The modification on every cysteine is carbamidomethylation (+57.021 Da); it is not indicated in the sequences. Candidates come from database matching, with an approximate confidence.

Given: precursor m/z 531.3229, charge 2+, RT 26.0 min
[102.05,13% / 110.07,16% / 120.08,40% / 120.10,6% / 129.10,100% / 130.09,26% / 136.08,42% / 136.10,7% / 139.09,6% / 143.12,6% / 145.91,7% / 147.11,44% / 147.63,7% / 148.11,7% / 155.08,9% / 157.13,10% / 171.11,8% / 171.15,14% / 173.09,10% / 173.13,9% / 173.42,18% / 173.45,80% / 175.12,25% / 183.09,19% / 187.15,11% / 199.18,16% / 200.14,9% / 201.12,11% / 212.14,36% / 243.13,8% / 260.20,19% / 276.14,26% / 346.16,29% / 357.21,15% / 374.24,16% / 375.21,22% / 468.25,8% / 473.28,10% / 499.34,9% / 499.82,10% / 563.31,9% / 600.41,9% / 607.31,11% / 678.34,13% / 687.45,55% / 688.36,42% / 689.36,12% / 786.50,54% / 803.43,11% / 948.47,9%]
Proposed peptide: M(ox)KVSLLNLK (very strong, 99%)
Modified residues: oxidation on M1 | Elemental formula: C47H88N12O13S | Monoisotopic mass: 1060.6315 Da | Bond coverage: 6 of 8 | Protein: DegT/DnrJ/EryC1/StrS aminotransferase family protein (degT, D5RFH1) | Stretches of unproven order: M1-K2
Annotation:
  129.10 y1-H2O
  130.09 y1-NH3
  147.11 y1
  148.11 y1 13C
  212.14 b2-CH4SO
  260.20 y2
  276.14 b2
  357.21 y3-NH3
  374.24 y3
  375.21 b3
  600.41 y5
  687.45 y6
  786.50 y7

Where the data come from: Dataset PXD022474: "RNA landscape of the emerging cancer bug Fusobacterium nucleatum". Sample source (organism): Fusobacterium nucleatum subsp. nucleatum ATCC 23726. Conditions of this sample: strain: ATCC 23726. Protease: trypsin. For these measurements the instrument was Orbitrap Fusion and fragmentation was done by HCD.